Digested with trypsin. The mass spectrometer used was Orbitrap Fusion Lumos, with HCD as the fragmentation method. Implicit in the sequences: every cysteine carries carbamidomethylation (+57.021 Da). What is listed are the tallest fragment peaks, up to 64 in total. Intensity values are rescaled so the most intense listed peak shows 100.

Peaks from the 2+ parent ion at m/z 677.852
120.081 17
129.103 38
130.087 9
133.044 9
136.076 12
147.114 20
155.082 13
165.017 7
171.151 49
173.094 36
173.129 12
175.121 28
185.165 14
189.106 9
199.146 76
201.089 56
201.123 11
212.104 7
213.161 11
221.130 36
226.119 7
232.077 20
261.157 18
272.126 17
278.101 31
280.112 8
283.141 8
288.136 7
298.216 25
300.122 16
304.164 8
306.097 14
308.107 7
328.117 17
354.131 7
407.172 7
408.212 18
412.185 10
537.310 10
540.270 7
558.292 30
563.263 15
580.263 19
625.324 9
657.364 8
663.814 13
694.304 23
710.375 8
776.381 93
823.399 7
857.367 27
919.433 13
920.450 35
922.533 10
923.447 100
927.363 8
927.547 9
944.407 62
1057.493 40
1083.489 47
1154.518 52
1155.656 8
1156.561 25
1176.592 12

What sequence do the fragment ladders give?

The precursor is at m/z 677.852, its charge is 2+, and its neutral mass is 1353.689 Da.

Beginning at water plus a proton (19.018), read the y ions from the C-terminus:
y1 147.114: +128.096 = K
y(n) 408.212: +261.098 = tentatively C(+57.02) + T, or F + N, or M(+15.99) + N, order unknown
y(n) 580.263: +172.051 = tentatively D + G, order unknown
y(n) 694.304: +114.041 = N
y(n) 857.367: +163.063 = Y
y(n) 944.407: +87.040 = S
y(n) 1057.493: +113.086 = L/I
y(n) 1156.561: +99.068 = V
Beyond the last y ion, up to the whole peptide (MH+): 198.14 = possibly V + V

Starting from a proton (1.007), the b series reads from the N-terminus:
b2 199.146: +198.139 = possibly V + V
b3 298.216: +99.070 = V

Combined: <gap 198.139>VLSYN<gap 172.051><gap 261.098>K. These steps give only the mass of each gap. Read L as L or I.

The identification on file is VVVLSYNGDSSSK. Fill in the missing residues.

198.139: VV, 198.137 by calculation
172.051: GD, 172.048 by calculation
261.098: SSS, 261.096 by calculation
Whole peptide: calculated 1353.678 Da, measured 1353.689.

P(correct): 0.99
Interpreted peaks: 129.103 [y1-H2O] | 130.087 [y1-NH3] | 136.076 [Y immonium] | 147.114 [y1] | 171.151 [a2] | 199.146 [b2] | 298.216 [b3] | 408.212 [y4] | 580.263 [y6] | 694.304 [y7] | 857.367 [y8] | 944.407 [y9] | 1057.493 [y10] | 1156.561 [y11]